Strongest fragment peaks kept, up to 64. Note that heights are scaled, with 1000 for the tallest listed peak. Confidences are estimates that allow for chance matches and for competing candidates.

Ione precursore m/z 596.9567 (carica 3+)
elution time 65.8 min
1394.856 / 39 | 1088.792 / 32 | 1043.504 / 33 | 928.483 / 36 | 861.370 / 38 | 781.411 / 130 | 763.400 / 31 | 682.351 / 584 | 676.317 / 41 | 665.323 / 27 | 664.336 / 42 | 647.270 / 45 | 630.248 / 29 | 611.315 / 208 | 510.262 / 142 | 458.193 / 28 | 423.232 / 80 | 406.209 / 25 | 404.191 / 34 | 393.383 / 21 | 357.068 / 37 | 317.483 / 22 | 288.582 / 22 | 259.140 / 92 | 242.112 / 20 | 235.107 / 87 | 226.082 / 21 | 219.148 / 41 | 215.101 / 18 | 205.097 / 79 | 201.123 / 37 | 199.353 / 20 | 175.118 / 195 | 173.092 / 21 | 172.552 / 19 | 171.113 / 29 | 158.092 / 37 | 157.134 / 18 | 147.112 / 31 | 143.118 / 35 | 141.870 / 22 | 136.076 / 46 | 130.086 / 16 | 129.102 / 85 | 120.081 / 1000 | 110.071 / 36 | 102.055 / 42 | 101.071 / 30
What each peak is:
- 175.118: y1
- 423.232: y3
- 510.262: y4
- 611.315: y5
- 682.351: y6
- 781.411: y7
- 928.483: y8
- 1043.504: y9
- 205.097: b2
- 404.191: b4
- 647.270: b6
- 861.370: b8
- 158.092: y1-NH3
- 259.140: y2-NH3
- 406.209: y3-NH3
- 664.336: y6-H2O
- 665.323: y6-NH3
- 763.400: y7-H2O
- 630.248: b6-NH3
- 143.118: internal VA-CO
- 171.113: internal VA
- 173.092: internal AT
- 215.101: internal VD
- 235.107: internal SF
- 101.071: Q immonium
- 102.055: E immonium
- 120.081: F immonium
Plausible peptides: {"FGAQNEVDFVATSFTR": "99%"}
Modifications: none
Formula: C80H117N21O26
Monoisotopic mass: 1787.8479 Da
Mass error: +0.2 ppm
Explained intensity: 83%
Bond coverage: 11 of 15
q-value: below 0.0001
Order not shown by the fragments: F1-G2, A3-Q4, N5-E6, F14-T15

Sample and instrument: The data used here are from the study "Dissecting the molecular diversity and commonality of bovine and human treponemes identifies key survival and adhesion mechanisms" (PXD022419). The protein sample was treated with trypsin for digestion. Recorded on Q Exactive.